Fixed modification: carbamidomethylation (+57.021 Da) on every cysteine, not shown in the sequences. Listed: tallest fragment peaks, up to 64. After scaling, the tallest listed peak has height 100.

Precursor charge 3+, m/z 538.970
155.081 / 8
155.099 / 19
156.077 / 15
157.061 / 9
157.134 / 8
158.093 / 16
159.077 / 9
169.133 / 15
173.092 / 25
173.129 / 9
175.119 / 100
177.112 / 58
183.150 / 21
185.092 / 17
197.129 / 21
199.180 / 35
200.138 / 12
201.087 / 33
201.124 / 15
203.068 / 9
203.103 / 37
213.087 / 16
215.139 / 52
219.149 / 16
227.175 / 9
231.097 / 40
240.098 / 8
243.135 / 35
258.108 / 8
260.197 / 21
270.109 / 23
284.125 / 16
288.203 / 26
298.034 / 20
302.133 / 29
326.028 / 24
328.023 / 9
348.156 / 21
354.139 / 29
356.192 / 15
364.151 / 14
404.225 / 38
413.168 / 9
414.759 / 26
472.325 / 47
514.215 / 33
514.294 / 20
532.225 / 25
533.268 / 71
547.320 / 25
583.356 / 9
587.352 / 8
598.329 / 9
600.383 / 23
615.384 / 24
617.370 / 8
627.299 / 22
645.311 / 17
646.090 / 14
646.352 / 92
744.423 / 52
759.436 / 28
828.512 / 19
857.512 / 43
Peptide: TETEALLLEQNLIK
Confidence: 0.99
Mods: none
Chemical formula: C71H123N17O25
Intensity explained: 25%
Cleavages seen: 7 of 13
Residues the ladder does not order: T1-E2, T3-A5, Q10-L12, I13-K14
What each peak is: [(260.197, "y2"), (615.384, "y5"), (744.423, "y6"), (857.512, "y7"), (231.097, "b2"), (532.225, "b5"), (645.311, "b6"), (213.087, "b2-H2O"), (514.215, "b5-H2O"), (627.299, "b6-H2O"), (203.103, "a2"), (284.125, "TEA-H2O internal"), (302.133, "TEA internal"), (356.192, "QNL internal")]
Another precursor seems to contribute: SDTAFEAMILETQR (3+, m/z 537.93): y1 175.119, b2 203.068, y3 404.225, y4 533.268, y5 646.352, y6 759.436

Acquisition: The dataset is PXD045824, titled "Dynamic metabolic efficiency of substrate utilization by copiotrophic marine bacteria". Organisms in this study: Alteromonas macleodii and Ruegeria pomeroyi DSS-3. Recorded for this sample: strain: DSS-3; material: cells; medium: acetate. The protease used was trypsin. Tandem mass spectra were obtained on Orbitrap Fusion.